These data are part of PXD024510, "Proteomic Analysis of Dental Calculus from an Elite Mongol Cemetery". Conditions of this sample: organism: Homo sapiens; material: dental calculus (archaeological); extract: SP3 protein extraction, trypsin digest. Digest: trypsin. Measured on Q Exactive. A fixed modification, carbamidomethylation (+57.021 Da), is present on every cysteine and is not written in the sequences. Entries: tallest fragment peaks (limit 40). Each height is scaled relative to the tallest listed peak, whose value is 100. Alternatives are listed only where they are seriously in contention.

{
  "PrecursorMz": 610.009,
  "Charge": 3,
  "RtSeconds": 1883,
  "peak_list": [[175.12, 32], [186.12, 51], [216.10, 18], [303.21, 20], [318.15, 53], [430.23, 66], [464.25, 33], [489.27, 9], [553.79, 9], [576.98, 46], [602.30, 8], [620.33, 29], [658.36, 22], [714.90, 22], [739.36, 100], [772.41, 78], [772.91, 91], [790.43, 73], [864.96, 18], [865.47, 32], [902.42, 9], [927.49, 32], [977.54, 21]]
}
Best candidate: VGKDLFIQHGLTTN(+0.98)RK, probability 98%
PTMs: deamidation on N14 | Chemical formula: C81H134N24O24 | Share of listed intensity explained: 58% | Bond coverage: 8 of 15 | Measured neutral mass: 1827.005 Da | Stretches of unproven order: G2-K3, F6-Q8, G10-L11, T12-N14, R15-K16
Ions assigned: 772.91 = y13++ 13C, 772.41 = y13++, 790.43 = y7, 576.98 = y15+++, 464.25 = y8++, 927.49 = y8, 865.47 = y15++ 13C, 620.33 = y5, 658.36 = y11++, 714.90 = y12++, 303.21 = y2, 864.96 = y15++, 489.27 = int. DLFI